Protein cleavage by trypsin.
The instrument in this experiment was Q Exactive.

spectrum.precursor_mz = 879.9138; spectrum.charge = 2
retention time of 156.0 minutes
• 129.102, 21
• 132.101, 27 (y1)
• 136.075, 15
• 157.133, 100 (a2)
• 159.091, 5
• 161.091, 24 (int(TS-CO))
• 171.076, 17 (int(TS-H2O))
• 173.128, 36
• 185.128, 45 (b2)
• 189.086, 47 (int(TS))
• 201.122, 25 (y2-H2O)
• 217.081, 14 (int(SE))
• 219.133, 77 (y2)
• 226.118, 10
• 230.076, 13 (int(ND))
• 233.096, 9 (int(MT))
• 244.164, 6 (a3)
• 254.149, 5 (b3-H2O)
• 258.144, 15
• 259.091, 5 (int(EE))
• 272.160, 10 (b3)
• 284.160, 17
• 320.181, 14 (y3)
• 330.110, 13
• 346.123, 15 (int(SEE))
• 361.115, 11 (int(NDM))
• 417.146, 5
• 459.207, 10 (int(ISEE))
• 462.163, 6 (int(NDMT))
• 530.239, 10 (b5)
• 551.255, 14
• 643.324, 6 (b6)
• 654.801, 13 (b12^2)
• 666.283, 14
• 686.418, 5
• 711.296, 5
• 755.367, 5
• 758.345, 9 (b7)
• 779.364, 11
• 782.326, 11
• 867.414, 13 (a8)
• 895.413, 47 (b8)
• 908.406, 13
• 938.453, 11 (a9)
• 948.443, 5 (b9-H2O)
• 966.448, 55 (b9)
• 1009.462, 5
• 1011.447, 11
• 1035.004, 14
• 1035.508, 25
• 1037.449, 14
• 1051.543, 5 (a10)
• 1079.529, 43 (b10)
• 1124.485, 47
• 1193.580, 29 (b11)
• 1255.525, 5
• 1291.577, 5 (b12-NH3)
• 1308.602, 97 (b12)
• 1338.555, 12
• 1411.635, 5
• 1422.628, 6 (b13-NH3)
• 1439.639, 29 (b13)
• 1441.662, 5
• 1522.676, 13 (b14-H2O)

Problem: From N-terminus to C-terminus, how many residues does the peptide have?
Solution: The peptide is 16 residues long.

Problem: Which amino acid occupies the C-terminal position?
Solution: L/I, that is, leucine or isoleucine.

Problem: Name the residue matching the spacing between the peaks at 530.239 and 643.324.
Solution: That is a gap of 113.085, so it matches leucine or isoleucine (L/I) (residue mass 113.084).

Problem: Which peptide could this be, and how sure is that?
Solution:
* AISEELDHALNDMTSI [99%]

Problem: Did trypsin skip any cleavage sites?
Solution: No site was missed.

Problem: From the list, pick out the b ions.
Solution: b2, b3, b5, b6, b7, b8, b9, b10, b11, b12 and b13.

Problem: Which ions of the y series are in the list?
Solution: y1, y2 and y3.